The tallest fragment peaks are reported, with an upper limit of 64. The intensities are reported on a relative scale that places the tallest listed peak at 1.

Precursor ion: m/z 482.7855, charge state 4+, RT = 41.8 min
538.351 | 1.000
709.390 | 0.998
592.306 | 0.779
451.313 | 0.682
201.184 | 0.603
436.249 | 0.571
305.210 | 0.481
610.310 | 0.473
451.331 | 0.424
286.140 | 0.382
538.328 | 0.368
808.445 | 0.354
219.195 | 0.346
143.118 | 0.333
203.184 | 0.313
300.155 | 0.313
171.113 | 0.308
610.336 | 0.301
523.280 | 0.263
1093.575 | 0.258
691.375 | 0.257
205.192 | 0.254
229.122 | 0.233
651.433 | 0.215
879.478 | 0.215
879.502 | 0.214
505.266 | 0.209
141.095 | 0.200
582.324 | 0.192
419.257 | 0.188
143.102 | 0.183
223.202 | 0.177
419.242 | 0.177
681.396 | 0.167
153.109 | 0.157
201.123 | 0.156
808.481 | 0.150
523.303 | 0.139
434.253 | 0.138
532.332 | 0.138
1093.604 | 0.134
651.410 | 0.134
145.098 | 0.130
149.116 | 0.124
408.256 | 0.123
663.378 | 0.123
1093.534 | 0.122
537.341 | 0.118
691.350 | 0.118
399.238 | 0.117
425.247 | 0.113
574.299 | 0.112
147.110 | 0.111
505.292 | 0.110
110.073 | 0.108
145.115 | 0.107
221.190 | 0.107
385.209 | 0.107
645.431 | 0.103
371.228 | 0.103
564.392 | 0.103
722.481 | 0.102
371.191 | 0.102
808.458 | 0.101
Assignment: (+304.21)-MSSVVAVDLAISK(+304.21) - 0.99
Mods: an iTRAQ 8-plex tag on the N-terminus and an iTRAQ 8-plex tag on K13 | Calculated mass: 1927.1274 Da | Precursor error: -7.5 ppm | Share of listed intensity explained: 54% | Cleavages seen: 11 of 12 | Source protein: Nidogen 1 (NID1, A0ABI7YTU5) | Location: 1167-1179 | Measured neutral mass: 1927.113 Da | Residues the ladder does not order: V7-D8
Peak labels: 451.31 y1, 538.35 y2, 651.43 y3, 722.48 y4, 436.25 b1, 523.28 b2, 610.31 b3, 709.39 b4, 808.46 b5, 879.50 b6, 1093.58 b8, 651.41 y10-NH3++, 505.27 b2-H2O, 592.31 b3-H2O, 691.38 b4-H2O, 408.26 a1, 582.32 a3, 143.12 int VA-CO, 171.11 int VA, 201.12 int IS, 286.14 int AVD, 300.16 int DLA, 385.21 int VAVD, 305.21 intact tag

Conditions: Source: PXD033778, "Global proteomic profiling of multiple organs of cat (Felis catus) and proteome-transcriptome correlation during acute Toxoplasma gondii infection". Taxon: Felis catus. Sample conditions: time: 7 days post-infection. The digestion used trypsin. Instrument for these spectra: TripleTOF 5600.